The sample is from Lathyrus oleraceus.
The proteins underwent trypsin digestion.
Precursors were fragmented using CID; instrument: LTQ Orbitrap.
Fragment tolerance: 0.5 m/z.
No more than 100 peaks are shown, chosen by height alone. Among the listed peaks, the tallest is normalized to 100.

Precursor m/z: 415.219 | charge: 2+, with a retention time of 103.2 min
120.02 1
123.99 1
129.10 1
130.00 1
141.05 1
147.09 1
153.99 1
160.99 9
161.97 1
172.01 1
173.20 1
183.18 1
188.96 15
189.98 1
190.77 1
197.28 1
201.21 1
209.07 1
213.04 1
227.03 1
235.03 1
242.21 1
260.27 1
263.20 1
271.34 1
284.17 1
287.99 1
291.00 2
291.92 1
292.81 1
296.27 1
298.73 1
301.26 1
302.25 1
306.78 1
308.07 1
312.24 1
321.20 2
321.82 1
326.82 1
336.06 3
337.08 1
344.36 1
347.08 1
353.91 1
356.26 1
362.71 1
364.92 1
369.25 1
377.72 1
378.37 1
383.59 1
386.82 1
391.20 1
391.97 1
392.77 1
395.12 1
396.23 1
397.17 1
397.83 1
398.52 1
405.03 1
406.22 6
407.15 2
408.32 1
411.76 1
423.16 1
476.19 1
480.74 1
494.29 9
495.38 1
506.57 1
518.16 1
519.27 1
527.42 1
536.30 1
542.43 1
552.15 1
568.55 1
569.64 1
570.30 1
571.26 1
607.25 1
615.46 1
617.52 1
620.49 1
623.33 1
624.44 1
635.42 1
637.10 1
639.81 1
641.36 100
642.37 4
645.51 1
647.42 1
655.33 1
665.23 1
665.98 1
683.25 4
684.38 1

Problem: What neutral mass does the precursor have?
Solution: 828.423 Da, obtained as 2 × (m/z − 1.00728).

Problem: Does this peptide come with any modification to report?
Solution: The answer is no.

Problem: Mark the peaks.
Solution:
  494.29 y4
  641.36 y5
  321.20 y5^2+
  188.96 b2
  336.06 b3
  683.25 b6
  160.99 a2
  495.38 y4 M+1
  642.37 y5 M+1
  684.38 b6 M+1

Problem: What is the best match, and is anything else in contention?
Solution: GMFSFLK 0.99

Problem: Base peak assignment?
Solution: The peak at m/z 641.36 belongs to y5, i.e. the last 5 residues (FSFLK), charge 1+.